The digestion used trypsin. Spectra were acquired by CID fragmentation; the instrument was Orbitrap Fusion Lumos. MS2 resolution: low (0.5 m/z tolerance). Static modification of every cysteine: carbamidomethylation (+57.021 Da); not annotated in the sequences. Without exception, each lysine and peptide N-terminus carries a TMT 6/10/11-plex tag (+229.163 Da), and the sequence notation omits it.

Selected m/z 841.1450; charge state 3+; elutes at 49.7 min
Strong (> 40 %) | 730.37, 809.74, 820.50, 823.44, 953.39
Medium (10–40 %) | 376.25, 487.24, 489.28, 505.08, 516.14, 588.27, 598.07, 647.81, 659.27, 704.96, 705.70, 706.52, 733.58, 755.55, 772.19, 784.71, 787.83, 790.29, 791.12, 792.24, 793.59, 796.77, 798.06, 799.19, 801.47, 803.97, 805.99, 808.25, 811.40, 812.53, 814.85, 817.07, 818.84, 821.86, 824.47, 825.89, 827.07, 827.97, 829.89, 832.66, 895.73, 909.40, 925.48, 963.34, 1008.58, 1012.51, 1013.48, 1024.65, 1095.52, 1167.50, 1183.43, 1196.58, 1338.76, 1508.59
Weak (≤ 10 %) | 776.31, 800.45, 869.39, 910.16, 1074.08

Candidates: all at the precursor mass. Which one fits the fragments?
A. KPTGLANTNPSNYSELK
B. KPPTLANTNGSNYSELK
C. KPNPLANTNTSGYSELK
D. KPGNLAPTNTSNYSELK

Answer: C (KPNPLANTNTSGYSELK). Per candidate, the matched b and y ions number 6 for A, 6 for B, 15 for C and 5 for D.

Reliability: very strong
Annotated peaks: 376.25 (y1), 489.28 (y2), 925.48 (y6), 1012.51 (y7), 895.73 (b4), 1008.58 (b5), 505.08 (b5^2), 647.81 (b8^2), 704.96 (b9^2), 755.55 (b10^2), 799.19 (b11^2), 909.40 (b13^2), 1013.48 (y7+i)